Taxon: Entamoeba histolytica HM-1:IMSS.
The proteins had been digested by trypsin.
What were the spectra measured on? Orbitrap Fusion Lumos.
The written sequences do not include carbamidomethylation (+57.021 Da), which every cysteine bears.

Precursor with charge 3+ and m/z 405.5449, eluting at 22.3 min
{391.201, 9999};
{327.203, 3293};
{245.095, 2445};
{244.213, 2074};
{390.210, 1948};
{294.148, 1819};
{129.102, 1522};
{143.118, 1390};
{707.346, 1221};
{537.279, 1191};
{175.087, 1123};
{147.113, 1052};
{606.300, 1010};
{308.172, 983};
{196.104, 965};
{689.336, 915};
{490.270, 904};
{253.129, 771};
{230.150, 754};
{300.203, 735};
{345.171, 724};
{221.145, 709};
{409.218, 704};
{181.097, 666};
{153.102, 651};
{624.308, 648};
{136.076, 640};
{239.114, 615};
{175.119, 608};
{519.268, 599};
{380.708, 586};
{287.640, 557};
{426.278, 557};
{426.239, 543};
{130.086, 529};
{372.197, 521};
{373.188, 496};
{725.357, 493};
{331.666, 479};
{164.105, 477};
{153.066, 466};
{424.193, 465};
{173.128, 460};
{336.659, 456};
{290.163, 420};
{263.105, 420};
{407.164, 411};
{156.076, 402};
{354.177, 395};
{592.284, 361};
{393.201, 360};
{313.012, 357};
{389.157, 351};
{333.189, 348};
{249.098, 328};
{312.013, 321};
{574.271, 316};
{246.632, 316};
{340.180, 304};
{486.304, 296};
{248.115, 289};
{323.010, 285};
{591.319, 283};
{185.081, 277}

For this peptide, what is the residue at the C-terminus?
Lysine (K).

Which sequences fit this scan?
GIHTQSTVPM(ox)K
Match probability: 99%

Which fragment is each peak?
147.113 y1, 294.148 y2, 391.201 y3, 196.104 y3++, 490.270 y4, 591.319 y5, 308.172 b3, 409.218 b4, 537.279 b5, 624.308 b6, 725.357 b7, 129.102 y1-H2O, 130.086 y1-NH3, 230.150 y2-CH4SO, 327.203 y3-CH4SO, 373.188 y3-H2O, 164.105 y3-CH4SO++, 153.102 b2-H2O, 290.163 b3-H2O, 519.268 b5-H2O, 606.300 b6-H2O, 707.346 b7-H2O, 354.177 b7-H2O++, 143.118 a2, 239.114 internal HT, 245.095 internal PM(ox)

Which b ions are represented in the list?
b3, b4, b5, b6 and b7.

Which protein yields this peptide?
F-BAR domain-containing protein (EHI_105210, C4M126), residues 45 to 55.